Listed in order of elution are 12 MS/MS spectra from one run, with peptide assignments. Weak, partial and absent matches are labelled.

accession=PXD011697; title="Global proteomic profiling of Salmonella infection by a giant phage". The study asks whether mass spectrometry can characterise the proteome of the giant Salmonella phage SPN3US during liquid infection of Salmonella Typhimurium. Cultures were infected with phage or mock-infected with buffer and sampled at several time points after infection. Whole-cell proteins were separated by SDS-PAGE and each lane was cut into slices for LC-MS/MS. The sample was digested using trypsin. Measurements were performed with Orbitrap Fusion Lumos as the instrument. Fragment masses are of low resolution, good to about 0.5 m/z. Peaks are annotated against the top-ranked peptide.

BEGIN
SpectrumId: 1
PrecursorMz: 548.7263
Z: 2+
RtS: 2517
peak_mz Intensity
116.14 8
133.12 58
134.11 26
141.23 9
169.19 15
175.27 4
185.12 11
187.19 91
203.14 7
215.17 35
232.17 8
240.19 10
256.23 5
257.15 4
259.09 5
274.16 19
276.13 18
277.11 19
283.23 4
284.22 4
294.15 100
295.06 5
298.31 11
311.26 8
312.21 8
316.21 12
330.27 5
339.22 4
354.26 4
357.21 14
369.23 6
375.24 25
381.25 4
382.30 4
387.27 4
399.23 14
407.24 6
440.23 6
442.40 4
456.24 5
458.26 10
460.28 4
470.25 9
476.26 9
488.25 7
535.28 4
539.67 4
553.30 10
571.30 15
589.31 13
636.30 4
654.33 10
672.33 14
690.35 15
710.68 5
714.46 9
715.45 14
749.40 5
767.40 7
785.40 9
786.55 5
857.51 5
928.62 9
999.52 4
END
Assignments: 116.14 (y1-18) | 134.11 (y1) | 187.19 (a2) | 215.17 (b2) | 276.13 (y2-18) | 277.11 (y2-17) | 294.15 (y2) | 298.31 (b3-18) | 316.21 (b3) | 399.23 (b4-18) | 407.24 (y3) | 456.24 (b5-18) | 571.30 (b6-18) | 589.31 (b6) | 672.33 (b7-18) | 690.35 (b7) | 785.40 (b8-18) | 786.55 (b8-18 isotope)
What it could be:
1) DVTTGDTLC[Carbamidomethyl]D 0.50
2) DVTTGDTIC[Carbamidomethyl]D 0.50
These differ only by I and L, which have the same mass.
Measured neutral mass: 1095.438 Da

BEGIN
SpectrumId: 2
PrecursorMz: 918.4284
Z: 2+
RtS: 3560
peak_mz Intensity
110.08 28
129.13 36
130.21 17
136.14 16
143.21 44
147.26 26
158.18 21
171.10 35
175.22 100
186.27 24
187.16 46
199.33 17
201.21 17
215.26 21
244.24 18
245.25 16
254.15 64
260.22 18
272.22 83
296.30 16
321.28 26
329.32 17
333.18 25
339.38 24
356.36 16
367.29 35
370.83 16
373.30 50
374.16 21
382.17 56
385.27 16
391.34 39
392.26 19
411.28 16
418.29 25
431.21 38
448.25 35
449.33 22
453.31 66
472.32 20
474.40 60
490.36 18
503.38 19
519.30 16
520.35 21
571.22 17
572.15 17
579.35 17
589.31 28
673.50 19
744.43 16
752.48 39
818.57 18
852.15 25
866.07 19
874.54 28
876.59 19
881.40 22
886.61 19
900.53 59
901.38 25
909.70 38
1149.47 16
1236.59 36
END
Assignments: 110.08 (H immonium) | 129.13 (y1-18) | 136.14 (Y immonium) | 147.26 (y1) | 201.21 (b2) | 296.30 (b3-18) | 333.18 (y3) | 367.29 (b4-18) | 385.27 (b4) | 448.25 (y4) | 519.30 (y5) | 579.35 (b6) | 752.48 (b14^2+) | 818.57 (y15^2+) | 909.70 (parent-18^2+)
What it could be:
1) ISLAGHTDDFPYAN[Deamidated]GEK 0.55
Measured neutral mass: 1834.842 Da

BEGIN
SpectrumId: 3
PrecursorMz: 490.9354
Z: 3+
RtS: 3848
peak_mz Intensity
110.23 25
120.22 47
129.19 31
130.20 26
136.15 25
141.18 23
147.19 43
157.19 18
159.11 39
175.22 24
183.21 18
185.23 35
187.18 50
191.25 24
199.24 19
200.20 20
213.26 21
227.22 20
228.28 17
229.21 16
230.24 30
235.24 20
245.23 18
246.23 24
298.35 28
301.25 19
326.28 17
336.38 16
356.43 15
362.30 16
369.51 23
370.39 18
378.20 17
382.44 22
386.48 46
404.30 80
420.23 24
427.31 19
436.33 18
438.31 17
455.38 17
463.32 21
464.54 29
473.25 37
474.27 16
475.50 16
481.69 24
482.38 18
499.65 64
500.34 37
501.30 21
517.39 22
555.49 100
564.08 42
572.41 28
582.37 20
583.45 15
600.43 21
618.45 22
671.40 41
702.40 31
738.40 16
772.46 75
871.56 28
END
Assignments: none made
What it could be: no reliable match
Measured neutral mass: 1469.784 Da

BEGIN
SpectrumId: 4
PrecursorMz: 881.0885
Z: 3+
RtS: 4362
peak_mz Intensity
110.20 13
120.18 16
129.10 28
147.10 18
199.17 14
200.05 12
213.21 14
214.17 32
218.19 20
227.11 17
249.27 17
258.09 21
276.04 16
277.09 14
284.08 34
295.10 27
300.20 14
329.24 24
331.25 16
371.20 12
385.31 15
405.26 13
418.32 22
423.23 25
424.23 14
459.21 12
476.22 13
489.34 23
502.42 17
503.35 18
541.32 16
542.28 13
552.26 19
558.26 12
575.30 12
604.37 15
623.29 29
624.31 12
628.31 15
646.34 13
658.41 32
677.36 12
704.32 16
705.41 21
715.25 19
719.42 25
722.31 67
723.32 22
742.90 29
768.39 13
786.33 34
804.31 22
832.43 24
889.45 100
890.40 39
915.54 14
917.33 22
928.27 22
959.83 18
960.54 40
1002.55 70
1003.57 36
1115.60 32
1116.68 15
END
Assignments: 129.10 (y1-18) | 147.10 (y1) | 218.19 (y2) | 295.10 (b2) | 331.25 (y3) | 418.32 (y4) | 423.23 (b3) | 489.34 (y5) | 552.26 (b4) | 604.37 (y6) | 623.29 (b5) | 624.31 (b5 isotope) | 704.32 (b6-18) | 719.42 (y7) | 722.31 (b6) | 723.32 (b6 isotope) | 832.43 (y8) | 889.45 (y9) | 890.40 (y9 isotope) | 960.54 (b19^2+) | 1002.55 (y10) | 1003.57 (y10 isotope) | 1115.60 (y11) | 1116.68 (y11 isotope)
What it could be:
1) FM[Oxidation]QEAVPEGTGAMSAIIGLDDASIAK picked at isotope +3 0.85
Modifications: oxidation on M2
Cleavages seen: 16 of 25
Measured neutral mass: 2640.244 Da (M+3 peak)

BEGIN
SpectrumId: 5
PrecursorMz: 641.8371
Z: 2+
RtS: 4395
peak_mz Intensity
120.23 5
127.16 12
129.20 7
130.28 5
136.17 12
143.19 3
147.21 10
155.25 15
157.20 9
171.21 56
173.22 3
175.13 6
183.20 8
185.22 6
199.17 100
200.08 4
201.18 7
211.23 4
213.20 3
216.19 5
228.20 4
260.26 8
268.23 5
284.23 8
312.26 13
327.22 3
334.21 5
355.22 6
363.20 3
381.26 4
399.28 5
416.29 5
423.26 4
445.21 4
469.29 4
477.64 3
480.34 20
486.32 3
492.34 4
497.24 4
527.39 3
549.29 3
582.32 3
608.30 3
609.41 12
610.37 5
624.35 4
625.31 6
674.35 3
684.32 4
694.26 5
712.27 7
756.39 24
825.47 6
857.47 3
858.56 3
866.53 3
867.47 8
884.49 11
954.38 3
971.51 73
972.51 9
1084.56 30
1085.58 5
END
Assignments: 120.23 (F immonium) | 129.20 (y1-18) | 136.17 (Y immonium) | 147.21 (y1) | 171.21 (a2) | 199.17 (b2) | 260.26 (y2) | 284.23 (a3) | 312.26 (b3) | 381.26 (b4-18) | 399.28 (b4) | 423.26 (y3) | 480.34 (y4) | 486.32 (y8^2+) | 527.39 (b5) | 609.41 (y5) | 610.37 (y5 isotope) | 674.35 (b6) | 756.39 (y6) | 866.53 (y7-18) | 867.47 (y7-17) | 884.49 (y7) | 971.51 (y8) | 972.51 (y8 isotope) | 1084.56 (y9) | 1085.58 (y9 isotope)
What it could be:
1) [Delta:H(2)C(2)]-TAISQFEGYIK 0.85
Modifications: an acetaldehyde adduct on the N-terminus
Precursor error: -0.7 ppm
Cleavages seen: 9 of 10
Measured neutral mass: 1281.660 Da

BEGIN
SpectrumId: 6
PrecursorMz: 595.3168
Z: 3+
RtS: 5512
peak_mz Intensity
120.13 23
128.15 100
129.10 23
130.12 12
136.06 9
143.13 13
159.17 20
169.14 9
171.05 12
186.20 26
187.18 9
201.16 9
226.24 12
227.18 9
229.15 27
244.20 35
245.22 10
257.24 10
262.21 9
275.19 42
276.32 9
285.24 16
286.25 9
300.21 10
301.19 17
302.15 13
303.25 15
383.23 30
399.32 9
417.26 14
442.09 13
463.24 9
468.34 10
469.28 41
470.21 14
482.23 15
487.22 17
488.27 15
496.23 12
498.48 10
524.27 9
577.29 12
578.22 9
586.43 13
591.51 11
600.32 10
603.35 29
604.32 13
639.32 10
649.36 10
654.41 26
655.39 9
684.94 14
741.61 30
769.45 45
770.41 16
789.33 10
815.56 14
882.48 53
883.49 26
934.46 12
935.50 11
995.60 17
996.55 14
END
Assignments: 120.13 (F immonium) | 128.15 (a1) | 159.17 (W immonium) | 244.20 (y2) | 275.19 (a2) | 303.25 (b2) | 417.26 (b3) | 469.28 (y4) | 498.48 (y9^2+) | 591.51 (y10^2+) | 603.35 (b5) | 604.32 (b5 isotope) | 654.41 (y6) | 655.39 (y6 isotope) | 741.61 (y13^2+) | 769.45 (y7) | 770.41 (y7 isotope) | 789.33 (b6) | 882.48 (y8) | 883.49 (y8 isotope) | 995.60 (y9)
What it could be:
1) [Acetyl]-IFNADWIIDGKPQPK 0.80
Measured neutral mass: 1782.929 Da

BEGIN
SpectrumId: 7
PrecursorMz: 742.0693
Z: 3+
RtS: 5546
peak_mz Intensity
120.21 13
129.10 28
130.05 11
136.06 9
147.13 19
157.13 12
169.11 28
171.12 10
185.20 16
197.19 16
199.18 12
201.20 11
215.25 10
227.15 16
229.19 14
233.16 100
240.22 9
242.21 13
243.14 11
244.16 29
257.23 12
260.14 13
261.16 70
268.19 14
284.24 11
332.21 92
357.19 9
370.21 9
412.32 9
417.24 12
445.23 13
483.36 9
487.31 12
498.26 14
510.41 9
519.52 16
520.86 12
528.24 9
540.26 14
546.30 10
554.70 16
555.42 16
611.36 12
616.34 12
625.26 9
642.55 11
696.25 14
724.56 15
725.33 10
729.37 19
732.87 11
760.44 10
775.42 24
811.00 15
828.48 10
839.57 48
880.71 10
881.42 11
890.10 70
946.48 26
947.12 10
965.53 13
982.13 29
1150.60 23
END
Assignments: 129.10 (y1-18) | 147.13 (y1) | 233.16 (a2) | 242.21 (y2-18) | 244.16 (y4^2+ or b2-17) | 260.14 (y2) | 261.16 (b2) | 332.21 (b3) | 445.23 (b4) | 487.31 (y4) | 528.24 (b5-18 or b11-18^2+) | 546.30 (b5) | 616.34 (y5) | 729.37 (y6) | 775.42 (b8 or y14^2+) | 811.00 (y15^2+) | 828.48 (y7) | 839.57 (y16^2+) | 890.10 (y17^2+) | 946.48 (y18^2+) | 965.53 (y8) | 982.13 (y19^2+) | 1150.60 (y10)
What it could be:
1) M[Oxidation]IAITGATGQLGQHVIENLLK picked at isotope +1 0.70
2) M[Oxidation]IAITGATGQ[Deamidated]LGQHVIENLLK 0.15
The 1 Da shift has two readings: isotope or deamidation.
Measured neutral mass: 2223.186 Da (M+1 peak)

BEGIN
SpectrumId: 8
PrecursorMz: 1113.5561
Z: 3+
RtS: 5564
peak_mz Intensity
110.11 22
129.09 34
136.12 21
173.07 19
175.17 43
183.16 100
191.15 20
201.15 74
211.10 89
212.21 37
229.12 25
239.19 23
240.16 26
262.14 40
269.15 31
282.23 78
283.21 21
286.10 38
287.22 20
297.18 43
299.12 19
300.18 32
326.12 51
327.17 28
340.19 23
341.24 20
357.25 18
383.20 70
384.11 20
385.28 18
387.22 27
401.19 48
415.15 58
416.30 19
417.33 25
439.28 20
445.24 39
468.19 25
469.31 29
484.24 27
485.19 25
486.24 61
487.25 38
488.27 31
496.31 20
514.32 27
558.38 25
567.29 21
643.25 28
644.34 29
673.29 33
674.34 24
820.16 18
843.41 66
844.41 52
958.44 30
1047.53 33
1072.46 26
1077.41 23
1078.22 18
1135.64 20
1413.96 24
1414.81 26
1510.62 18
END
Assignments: 136.12 (Y immonium) | 175.17 (y1) | 201.15 (a2) | 211.10 (b2-18) | 229.12 (b2) | 326.12 (b3-18) | 383.20 (b4-18) | 401.19 (b4) | 468.19 (y3-17) | 486.24 (a5) | 496.31 (b5-18) | 514.32 (b5) | 643.25 (y5) | 843.41 (y7) | 958.44 (y8) | 1077.41 (y20^2+)
What it could be:
1) EVN[Deamidated]GLPLAYLDSAASAQKPNQVIDAESAFYR 0.85
Modifications: deamidation on N3
Precursor error: -0.1 ppm
Cleavages seen: 8 of 30
Measured neutral mass: 3337.646 Da

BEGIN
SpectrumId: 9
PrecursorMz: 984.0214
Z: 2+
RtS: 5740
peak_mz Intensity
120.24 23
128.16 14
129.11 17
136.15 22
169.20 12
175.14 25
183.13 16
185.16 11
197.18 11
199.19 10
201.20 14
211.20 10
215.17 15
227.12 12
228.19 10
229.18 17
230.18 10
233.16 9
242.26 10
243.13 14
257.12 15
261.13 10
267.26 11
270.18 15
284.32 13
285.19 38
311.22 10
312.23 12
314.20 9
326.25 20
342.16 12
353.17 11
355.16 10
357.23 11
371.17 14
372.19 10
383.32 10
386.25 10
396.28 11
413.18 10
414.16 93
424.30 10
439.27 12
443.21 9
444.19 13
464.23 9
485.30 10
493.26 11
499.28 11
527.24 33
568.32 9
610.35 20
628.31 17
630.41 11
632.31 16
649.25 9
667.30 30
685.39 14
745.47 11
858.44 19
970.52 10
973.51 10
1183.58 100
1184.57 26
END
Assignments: 128.16 (a1) | 175.14 (y1) | 257.12 (a2) | 285.19 (b2) | 386.25 (a3) | 414.16 (b3) | 444.19 (y4) | 499.28 (a4) | 527.24 (b4) | 610.35 (b5-18) | 628.31 (b5) | 632.31 (y6) | 667.30 (b6-18) | 685.39 (b6) | 745.47 (y7) | 858.44 (y8) | 973.51 (y9) | 1183.58 (y11) | 1184.57 (y11 isotope)
What it could be:
1) [Acetyl]-IEELTGVPIDIISTGPDR 0.90
Modifications: acetylation on the N-terminus
Precursor error: +1.2 ppm
Cleavages seen: 12 of 17
Measured neutral mass: 1966.028 Da

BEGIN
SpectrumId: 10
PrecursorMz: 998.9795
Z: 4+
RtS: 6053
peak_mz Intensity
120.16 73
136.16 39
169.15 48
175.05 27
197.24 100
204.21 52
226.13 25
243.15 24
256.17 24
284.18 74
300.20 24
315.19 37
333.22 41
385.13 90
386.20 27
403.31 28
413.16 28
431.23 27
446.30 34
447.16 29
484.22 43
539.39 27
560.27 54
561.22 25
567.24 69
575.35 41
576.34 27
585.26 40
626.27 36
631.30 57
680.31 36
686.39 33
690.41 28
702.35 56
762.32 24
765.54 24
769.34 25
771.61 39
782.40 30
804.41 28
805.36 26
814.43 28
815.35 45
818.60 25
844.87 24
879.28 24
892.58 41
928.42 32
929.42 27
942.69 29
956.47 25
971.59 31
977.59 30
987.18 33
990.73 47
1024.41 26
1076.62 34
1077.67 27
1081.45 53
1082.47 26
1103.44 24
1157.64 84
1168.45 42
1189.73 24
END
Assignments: 120.16 (F immonium) | 136.16 (Y immonium) | 169.15 (a2) | 197.24 (b2) | 204.21 (y2) | 256.17 (a3) | 284.18 (b3) | 333.22 (y3) | 413.16 (b4-18) | 431.23 (b4) | 446.30 (y4) | 484.22 (y8^2+) | 560.27 (b5) | 561.22 (b5 isotope) | 575.35 (y5) | 631.30 (b6) | 690.41 (y6) | 702.35 (b7) | 762.32 (y14^2+) | 804.41 (y7) | 815.35 (b8) | 928.42 (b9 or b17^2+) | 942.69 (b25^3+) | 971.59 (b26^3+ or a10) | 990.73 (b27^3+) | 1024.41 (y9) | 1081.45 (y10) | 1082.47 (y10 isotope) | 1168.45 (y11)
What it could be:
1) [Delta:H(2)C(2)]-IGSFEAALLAYVDRDHAPLM[Oxidation]QEINQSGGYNDEIEGK 0.90
Modifications: an acetaldehyde adduct on the N-terminus and oxidation on M20
Precursor error: -0.2 ppm
Cleavages seen: 18 of 35
Measured neutral mass: 3991.889 Da

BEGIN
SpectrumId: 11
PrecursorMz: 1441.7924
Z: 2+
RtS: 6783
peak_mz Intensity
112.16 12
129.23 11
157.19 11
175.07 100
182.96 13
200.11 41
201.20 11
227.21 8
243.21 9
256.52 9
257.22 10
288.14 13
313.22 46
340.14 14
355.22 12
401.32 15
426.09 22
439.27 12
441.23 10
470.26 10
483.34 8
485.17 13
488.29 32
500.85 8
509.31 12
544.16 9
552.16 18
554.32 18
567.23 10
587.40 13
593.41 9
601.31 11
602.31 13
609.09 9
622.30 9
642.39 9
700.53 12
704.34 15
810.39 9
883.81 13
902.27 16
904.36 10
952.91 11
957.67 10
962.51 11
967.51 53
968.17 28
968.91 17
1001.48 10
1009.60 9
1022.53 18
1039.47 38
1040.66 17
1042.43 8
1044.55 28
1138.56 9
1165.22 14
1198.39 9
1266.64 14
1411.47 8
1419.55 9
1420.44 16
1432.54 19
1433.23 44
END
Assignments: 175.07 (y1) | 182.96 (b2-17) | 200.11 (b2) | 288.14 (y2) | 313.22 (b3) | 401.32 (y3) | 470.26 (y4-18) | 488.29 (y4) | 554.32 (b5) | 601.31 (y5) | 810.39 (b8) | 1044.55 (y9) | 1432.54 (parent-18^2+) | 1433.23 (parent-17^2+)
What it could be:
1) AQILQQAGTSVLSQANQVPQAM[Oxidation]LSLLR picked at isotope +1 0.80
2) AQILQQAGTSVLSQAN[Deamidated]QVPQAM[Oxidation]LSLLR 0.05
The 1 Da shift has two readings: isotope or deamidation.
Measured neutral mass: 2881.570 Da (M+1 peak)

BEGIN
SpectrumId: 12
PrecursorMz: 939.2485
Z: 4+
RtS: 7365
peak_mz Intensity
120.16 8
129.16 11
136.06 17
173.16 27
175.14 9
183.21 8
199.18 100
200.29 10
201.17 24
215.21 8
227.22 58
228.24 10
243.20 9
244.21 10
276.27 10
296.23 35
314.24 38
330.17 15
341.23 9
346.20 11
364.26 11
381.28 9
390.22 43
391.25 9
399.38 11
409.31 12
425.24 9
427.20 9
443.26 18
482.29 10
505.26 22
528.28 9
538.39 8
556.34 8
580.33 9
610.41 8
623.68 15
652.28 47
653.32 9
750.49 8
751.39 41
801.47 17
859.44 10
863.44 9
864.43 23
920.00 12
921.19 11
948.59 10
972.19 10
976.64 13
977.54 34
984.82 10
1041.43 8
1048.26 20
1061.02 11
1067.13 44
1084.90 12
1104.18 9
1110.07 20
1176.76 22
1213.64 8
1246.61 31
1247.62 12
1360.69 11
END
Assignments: 120.16 (F immonium) | 175.14 (y1) | 199.18 (a2) | 227.22 (b2) | 276.27 (y2) | 296.23 (b3-18) | 314.24 (b3) | 390.22 (y3) | 391.25 (y3 isotope) | 409.31 (b4-18) | 427.20 (b4) | 505.26 (y4) | 556.34 (b5) | 652.28 (y5) | 653.32 (y5 isotope) | 751.39 (y6) | 801.47 (y14^2+) | 864.43 (y7) | 972.19 (y17^2+) | 977.54 (y8) | 1067.13 (y30^3+) | 1110.07 (y31^3+) | 1176.76 (y33^3+) | 1246.61 (y11) | 1247.62 (y11 isotope) | 1360.69 (y12)
What it could be:
1) LLSLEGPTGALTHGTFTDLLDKLNPGDLLVFN[Deamidated]NTR 0.80
2) LLSLEGPTGALTHGTFTDLLDKLNPGDLLVFNN[Deamidated]TR 0.20
Same sequence; the site is what is uncertain.
Measured neutral mass: 3752.965 Da